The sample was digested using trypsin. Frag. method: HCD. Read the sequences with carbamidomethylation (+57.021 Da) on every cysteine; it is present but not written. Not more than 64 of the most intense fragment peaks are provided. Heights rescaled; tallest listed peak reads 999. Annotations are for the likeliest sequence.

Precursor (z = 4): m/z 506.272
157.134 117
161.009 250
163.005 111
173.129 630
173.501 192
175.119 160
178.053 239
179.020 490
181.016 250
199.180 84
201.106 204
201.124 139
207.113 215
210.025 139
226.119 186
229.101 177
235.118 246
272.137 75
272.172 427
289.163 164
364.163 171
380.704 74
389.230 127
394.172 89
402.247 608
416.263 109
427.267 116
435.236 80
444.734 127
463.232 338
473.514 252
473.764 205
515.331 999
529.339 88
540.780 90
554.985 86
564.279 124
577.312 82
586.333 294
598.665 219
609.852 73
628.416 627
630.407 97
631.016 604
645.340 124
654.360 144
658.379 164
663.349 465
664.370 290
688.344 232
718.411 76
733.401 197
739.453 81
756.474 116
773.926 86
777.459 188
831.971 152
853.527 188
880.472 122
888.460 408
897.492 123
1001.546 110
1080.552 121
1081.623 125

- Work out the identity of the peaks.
  175.119 is y1 +R | 272.172 is y2 +P | 586.333 is y5 +GKE | 733.401 is y6 +F | 880.472 is y7 +F | 1080.552 is y9 +AE | 540.780 is y9^2 | 654.360 is y11^2 +KV | 718.411 is y12^2 +K | 831.971 is y14^2 +VQ | 554.985 is y14^3 | 897.492 is y15^2 +M | 598.665 is y15^3 | 631.016 is y16^3 +P | 473.514 is y16^4 | 229.101 is b2 +MP | 645.340 is b11^2 | 773.926 is y13-NH3^2 | 201.106 is a2 | 473.764 is y16^4 iso1

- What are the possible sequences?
  MPMVQKKVAEFFGKEPR
Probability correct: 99%